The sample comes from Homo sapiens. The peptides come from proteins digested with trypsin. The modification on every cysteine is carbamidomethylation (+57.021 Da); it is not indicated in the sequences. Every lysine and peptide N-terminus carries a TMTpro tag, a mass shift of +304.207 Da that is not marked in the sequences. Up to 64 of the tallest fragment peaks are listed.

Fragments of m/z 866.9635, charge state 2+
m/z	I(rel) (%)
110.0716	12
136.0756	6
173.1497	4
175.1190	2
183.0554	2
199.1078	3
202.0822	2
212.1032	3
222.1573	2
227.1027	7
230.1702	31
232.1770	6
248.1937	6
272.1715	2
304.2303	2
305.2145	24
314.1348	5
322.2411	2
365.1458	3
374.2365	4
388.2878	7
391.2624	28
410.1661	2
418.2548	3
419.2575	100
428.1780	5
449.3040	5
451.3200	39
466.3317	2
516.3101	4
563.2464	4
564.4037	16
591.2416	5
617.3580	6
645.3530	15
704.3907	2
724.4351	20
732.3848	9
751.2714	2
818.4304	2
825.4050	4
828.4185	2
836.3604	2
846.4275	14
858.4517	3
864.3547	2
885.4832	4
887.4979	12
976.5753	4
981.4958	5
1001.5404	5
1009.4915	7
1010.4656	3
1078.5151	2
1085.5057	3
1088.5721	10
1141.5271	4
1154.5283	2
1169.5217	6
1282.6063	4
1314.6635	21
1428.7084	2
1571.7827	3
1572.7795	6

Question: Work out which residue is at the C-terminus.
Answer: Lysine [K].

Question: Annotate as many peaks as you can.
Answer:
451.3200 → y1
564.4037 → y2
724.4351 → y3
887.4979 → y4
1001.5404 → y5
1088.5721 → y6
1314.6635 → y8
419.2575 → b1
516.3101 → b2
645.3530 → b3
732.3848 → b4
846.4275 → b5
1009.4915 → b6
1169.5217 → b7
1282.6063 → b8
828.4185 → b5-H2O
391.2624 → a1
617.3580 → a3
704.3907 → a4
818.4304 → a5
981.4958 → a6
1141.5271 → a7
858.4517 → precursor-NH3(2+)
199.1078 → int. PE-CO
202.0822 → int. SN
227.1027 → int. PE
314.1348 → int. PES
365.1458 → int. SNY
428.1780 → int. PESN
591.2416 → int. PESNY
751.2714 → int. PESNYC
136.0756 → immonium Y
305.2145 → whole tag

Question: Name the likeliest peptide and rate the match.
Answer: {"NPESNYCLK": "almost certain"}

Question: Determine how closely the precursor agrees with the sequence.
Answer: +0.8 ppm, based on a calculated m/z of 866.9628.

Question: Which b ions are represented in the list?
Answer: b1, b2, b3, b4, b5, b6, b7 and b8.

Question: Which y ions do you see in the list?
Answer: y1, y2, y3, y4, y5, y6 and y8.